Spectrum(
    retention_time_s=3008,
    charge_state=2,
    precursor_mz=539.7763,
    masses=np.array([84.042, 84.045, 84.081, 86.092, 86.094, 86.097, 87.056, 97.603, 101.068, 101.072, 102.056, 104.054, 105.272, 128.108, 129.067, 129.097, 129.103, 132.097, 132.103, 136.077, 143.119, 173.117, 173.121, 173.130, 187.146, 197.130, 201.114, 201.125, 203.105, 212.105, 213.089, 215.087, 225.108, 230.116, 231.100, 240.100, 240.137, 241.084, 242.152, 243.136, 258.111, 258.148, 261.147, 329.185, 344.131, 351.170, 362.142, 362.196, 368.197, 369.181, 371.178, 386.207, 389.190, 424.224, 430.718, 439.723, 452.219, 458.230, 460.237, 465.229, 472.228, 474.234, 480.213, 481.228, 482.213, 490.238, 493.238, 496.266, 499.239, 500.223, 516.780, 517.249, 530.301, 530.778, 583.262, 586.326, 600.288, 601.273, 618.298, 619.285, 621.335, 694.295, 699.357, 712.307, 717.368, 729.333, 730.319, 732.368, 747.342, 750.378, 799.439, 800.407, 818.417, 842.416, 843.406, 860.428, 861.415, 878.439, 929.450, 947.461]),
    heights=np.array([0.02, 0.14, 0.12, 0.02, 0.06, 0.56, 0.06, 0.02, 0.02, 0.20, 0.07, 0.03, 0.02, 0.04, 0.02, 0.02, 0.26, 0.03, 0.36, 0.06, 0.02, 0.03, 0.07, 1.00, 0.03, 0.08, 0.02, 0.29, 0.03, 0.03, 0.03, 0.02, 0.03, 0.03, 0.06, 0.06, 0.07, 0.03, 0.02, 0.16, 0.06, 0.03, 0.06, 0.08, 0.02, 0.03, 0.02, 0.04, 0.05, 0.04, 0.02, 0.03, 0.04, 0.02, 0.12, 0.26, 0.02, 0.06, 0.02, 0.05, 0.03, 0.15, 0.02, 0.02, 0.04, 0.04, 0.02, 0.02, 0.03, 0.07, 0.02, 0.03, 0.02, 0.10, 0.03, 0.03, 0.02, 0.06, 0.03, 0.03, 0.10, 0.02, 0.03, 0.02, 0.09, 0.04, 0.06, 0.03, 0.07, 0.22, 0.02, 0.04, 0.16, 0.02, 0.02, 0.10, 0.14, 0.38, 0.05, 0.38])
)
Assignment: SLQEKMTEI (99%)
Calculated monoisotopic mass: 1077.5376 Da | Error: +0.4 ppm | Matched intensity: 78% | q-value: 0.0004 | Protein: Nuclear GTPase SLIP-GC (NUGGC, Q68CJ6) | Protein positions: 609-617 | Organism: Homo sapiens | Precursor neutral mass: 1077.538 Da
Assignments:
E-H2O immonium 84.045
K-NH3 immonium 84.081
L/I immonium 86.097
Q immonium 101.072
E immonium 102.056
M immonium 104.054
y1 132.103
a2 173.130
b2 201.125
int TE-CO 203.105
int TE-H2O 213.089
int QE-CO 230.116
int TE 231.100
int QE-H2O 240.100
int EK-H2O 240.137
int LQ 242.152
y2-H2O 243.136
int QE 258.111
int EK 258.148
y2 261.147
b3 329.185
int MTE-H2O 344.131
int MTE 362.142
y3 362.196
int QEK-H2O 368.197
int EKM-H2O 371.178
int QEK 386.207
int EKM 389.190
y7-H2O++ 430.718
y7++ 439.723
b4 458.230
b8-H2O++ 465.229
b8++ 474.234
int EKMT 490.238
y4 493.238
y8++ 496.266
int QEKM 517.249
parent-H2O++ 530.778
b5 586.326
y5 621.335
b6-H2O 699.357
b6 717.368
y6-H2O 732.368
y6 750.378
b7-H2O 800.407
b7 818.417
y7-H2O 860.428
y7-NH3 861.415
y7 878.439
b8-H2O 929.450
b8 947.461

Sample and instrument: Taxon: Homo sapiens. Conditions of this sample: run type: fraction series; strain: SK-N-MC expressing HLA-A*02:01; material: cells; health: Ewing sarcoma; treatment: interferon gamma; dose: 100 IU/mL; time: 24 h; extract: HLA class I peptides (bb7.2 immunoprecipitation); fraction: 7. The peptides were analyzed without enzymatic digestion. Acquired on Orbitrap Fusion with HCD.